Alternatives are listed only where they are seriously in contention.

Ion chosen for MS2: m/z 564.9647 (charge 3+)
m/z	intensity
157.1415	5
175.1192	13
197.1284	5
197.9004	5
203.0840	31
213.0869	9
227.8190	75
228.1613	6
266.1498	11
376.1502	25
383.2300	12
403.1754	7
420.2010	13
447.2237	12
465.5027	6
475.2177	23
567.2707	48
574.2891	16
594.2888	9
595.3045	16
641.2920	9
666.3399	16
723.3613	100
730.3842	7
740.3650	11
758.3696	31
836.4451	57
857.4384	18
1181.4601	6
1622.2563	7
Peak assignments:
| m/z | ion |
|---|---|
| 175.1192 | y1 +R |
| 420.2010 | y3 +NM |
| 567.2707 | y4 +F |
| 666.3399 | y5 +V |
| 723.3613 | y6 +G |
| 836.4451 | y7 +L |
| 197.1284 | b2 +VP |
| 383.2300 | b4 +SV |
| 595.3045 | b6 +PD |
| 758.3696 | b7 +Y |
| 857.4384 | b8 +V |
| 403.1754 | y3-NH3 |
| 266.1498 | b3-H2O |
| 740.3650 | b7-H2O |
| 213.0869 | int(PD) |
| 376.1502 | int(PDY) |
| 475.2177 | int(VPDY) |
Top hit: VPSVPDYVLGVFNMR
Est. probability: 99%
Modifications: none
Molecular formula: C78H121N19O21S
Calculated monoisotopic mass: 1691.8705 Da
Bond coverage: 10 of 14
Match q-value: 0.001
Order not shown by the fragments: V1-P2, S3-V4, P5-D6, N13-M14

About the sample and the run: This sample is of Campylobacter jejuni origin. The peptides result from digestion with trypsin. The instrument used was Orbitrap Exploris 240.